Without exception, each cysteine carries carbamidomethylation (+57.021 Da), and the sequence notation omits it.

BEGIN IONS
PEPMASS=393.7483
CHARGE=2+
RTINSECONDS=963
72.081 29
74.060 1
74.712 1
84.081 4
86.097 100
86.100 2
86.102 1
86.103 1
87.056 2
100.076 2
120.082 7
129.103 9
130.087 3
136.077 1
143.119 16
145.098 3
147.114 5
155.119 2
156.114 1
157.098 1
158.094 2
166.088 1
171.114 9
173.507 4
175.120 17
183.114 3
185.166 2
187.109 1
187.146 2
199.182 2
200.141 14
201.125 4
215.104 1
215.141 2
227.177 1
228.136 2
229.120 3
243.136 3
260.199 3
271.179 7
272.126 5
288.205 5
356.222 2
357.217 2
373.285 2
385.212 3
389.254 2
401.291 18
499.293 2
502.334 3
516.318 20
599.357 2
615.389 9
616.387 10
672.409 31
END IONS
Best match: GLNLTLR
ID confidence: confident, 98%
PTMs: none
Molecular formula: C34H63N11O10
Theoretical neutral mass: 785.4759 Da
Matched intensity: 50%
Protein's organism: Saccharomyces cerevisiae
Measured neutral mass: 785.482 Da
Peptide ends: one end was not made by the enzyme
Assignments: 175.120 y1, 288.205 y2, 389.254 y3, 502.334 y4, 616.387 y5, 171.114 b2, 499.293 b5, 158.094 y1-NH3, 271.179 y2-NH3, 599.357 y5-NH3, 143.119 a2, 187.146 LT-CO internal, 200.141 LN-CO internal, 215.141 LT internal, 228.136 LN internal, 74.060 immonium T, 86.097 immonium L/I, 87.056 immonium N

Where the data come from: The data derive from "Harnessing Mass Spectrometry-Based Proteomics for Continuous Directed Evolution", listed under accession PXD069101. The origin of the sample is Saccharomyces cerevisiae. Conditions of this sample: method: nano C18 LC, Orbitrap Fusion DDA, label-free. The peptides come from proteins digested with trypsin. Tandem mass spectra were obtained by HCD.